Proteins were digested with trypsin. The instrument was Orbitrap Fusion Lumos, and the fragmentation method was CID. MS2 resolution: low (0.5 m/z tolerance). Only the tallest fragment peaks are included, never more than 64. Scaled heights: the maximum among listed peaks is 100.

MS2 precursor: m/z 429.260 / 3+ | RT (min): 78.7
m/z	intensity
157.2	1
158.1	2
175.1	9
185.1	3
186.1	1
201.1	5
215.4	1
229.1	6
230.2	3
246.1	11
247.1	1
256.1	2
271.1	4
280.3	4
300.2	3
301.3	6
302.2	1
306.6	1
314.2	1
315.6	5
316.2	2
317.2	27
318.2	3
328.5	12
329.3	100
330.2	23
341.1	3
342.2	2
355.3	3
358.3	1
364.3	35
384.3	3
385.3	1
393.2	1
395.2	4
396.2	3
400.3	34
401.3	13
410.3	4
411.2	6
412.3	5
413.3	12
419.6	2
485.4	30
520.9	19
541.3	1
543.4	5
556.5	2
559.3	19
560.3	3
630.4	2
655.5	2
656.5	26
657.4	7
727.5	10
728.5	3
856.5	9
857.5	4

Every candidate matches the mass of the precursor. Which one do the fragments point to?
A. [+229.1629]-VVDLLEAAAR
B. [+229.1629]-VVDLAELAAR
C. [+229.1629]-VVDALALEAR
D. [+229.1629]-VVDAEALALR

[+229.1629]-VVDLAELAAR, labeled B.

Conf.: 0.99
Identified fragments: 175.1 = y1, 246.1 = y2, 317.2 = y3, 559.3 = y5, 280.3 = y5^2, 630.4 = y6, 315.6 = y6^2, 329.3 = b1, 543.4 = b3, 656.5 = b4, 727.5 = b5, 364.3 = b5^2, 856.5 = b6, 485.4 = b7^2, 520.9 = b8^2, 556.5 = b9^2, 229.1 = y2-NH3, 300.2 = y3-NH3, 413.3 = y4-NH3, 271.1 = y5-H2O^2, 410.3 = b2-H2O, 355.3 = b5-H2O^2, 301.3 = a1, 400.3 = a2, 560.3 = y5 isotope, 657.4 = b4 isotope, 728.5 = b5 isotope, 857.5 = b6 isotope